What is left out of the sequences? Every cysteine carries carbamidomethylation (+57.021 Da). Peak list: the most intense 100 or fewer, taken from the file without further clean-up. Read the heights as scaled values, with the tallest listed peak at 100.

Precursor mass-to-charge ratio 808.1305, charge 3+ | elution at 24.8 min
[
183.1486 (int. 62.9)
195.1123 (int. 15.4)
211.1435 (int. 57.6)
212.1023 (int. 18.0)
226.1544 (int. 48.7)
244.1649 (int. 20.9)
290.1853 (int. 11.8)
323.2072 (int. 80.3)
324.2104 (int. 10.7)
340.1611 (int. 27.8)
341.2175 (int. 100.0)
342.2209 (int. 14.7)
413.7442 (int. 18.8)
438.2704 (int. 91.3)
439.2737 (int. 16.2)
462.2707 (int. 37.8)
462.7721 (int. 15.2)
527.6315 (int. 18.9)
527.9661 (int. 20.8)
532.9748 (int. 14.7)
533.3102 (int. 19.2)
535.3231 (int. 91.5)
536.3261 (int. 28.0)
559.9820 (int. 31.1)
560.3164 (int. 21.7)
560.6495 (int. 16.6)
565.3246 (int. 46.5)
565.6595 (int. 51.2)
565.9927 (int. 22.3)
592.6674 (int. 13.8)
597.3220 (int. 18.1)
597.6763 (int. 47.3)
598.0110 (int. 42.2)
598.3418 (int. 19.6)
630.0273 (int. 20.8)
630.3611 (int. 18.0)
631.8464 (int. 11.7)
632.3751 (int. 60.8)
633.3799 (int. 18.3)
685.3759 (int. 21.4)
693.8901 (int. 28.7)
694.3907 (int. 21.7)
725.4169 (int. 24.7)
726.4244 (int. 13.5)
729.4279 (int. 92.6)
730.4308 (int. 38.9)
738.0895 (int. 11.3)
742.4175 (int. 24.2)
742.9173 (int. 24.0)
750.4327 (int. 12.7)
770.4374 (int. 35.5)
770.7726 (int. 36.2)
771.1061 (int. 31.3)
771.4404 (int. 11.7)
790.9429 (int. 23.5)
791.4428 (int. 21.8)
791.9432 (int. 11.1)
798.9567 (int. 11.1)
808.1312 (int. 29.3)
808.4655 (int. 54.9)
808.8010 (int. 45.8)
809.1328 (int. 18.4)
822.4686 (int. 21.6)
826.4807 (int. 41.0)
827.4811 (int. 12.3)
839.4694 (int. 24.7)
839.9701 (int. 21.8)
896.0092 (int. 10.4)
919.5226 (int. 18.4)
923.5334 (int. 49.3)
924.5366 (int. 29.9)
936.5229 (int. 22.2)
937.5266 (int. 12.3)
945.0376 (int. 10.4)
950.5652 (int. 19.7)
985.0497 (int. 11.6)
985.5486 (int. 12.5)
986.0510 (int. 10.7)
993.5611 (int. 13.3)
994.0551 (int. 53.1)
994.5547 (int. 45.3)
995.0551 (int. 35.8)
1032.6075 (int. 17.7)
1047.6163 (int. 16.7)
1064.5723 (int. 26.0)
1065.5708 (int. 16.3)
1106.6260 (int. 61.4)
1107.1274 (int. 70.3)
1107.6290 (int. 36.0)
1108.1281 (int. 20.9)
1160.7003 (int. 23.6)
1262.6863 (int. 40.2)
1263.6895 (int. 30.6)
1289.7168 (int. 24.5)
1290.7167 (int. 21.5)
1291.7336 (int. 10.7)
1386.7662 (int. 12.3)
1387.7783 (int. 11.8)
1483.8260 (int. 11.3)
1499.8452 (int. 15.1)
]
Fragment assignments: y(2) 244.1649, y(3) 341.2175, y(4) 438.2704, y(5) 535.3231, y(6) 632.3751, y(7) 729.4279, y(8) 826.4807, y(8)++ 413.7442, y(9) 923.5334, y(9)++ 462.2707, y(12) 1262.6863, y(12)++ 631.8464, y(18)++ 994.0551, y(20)++ 1106.6260, y(20)+++ 738.0895, y(21)+++ 770.4374, b(2) 211.1435, b(8) 919.5226, b(9) 1032.6075, b(10) 1160.7003, b(13) 1499.8452, b(13)++ 750.4327, b(14)++ 798.9567, b(16)++ 896.0092, y(2)-H2O 226.1544, y(3)-H2O 323.2072, y(17)-H2O++ 936.5229, y(18)-H2O++ 985.0497, b(3)-H2O 290.1853, a(2) 183.1486, p+++ 808.1312, internal-PP 195.1123, internal-PN 212.1023, internal-PNQ 340.1611, internal-PKEEI 597.3220, internal-PKEEIK 725.4169, y(3)-H2O 13C 324.2104, y(3) 13C 342.2209, y(4) 13C 439.2737, y(9)++ 13C 462.7721, y(5) 13C 536.3261, y(6) 13C 633.3799, internal-PKEEIK 13C 726.4244, y(7) 13C 730.4308, y(21)+++ 13C 770.7726, y(21)+++ 13C2 771.1061, y(21)+++ 13C3 771.4404, p+++ 13C 808.4655, p+++ 13C2 808.8010, p+++ 13C3 809.1328, y(8) 13C 827.4811, y(9) 13C 924.5366, y(18)-H2O++ 13C 985.5486, y(18)-H2O++ 13C2 986.0510, y(18)++ 13C 994.5547, y(18)++ 13C2 995.0551, y(20)++ 13C 1107.1274, y(20)++ 13C2 1107.6290, y(20)++ 13C3 1108.1281, y(12) 13C 1263.6895
Likeliest peptide: LPPKPKEEIKPNQPPPPPPPPK - secure
Mods: none | Calculated mass: 2421.3784 Da | Precursor mass error: -3.6 ppm | Intensity explained: 70% | Bonds covered: 14 of 21 | Taxon: Flavobacterium johnsoniae

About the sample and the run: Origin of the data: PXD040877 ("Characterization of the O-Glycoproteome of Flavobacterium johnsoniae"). This one is from Flavobacterium johnsoniae UW101. Sample details: strain: UW101; extract: SDS-PAGE gel bands, trypsin digest. The proteins had been digested by trypsin. Tandem mass spectra were obtained on Orbitrap Fusion Lumos.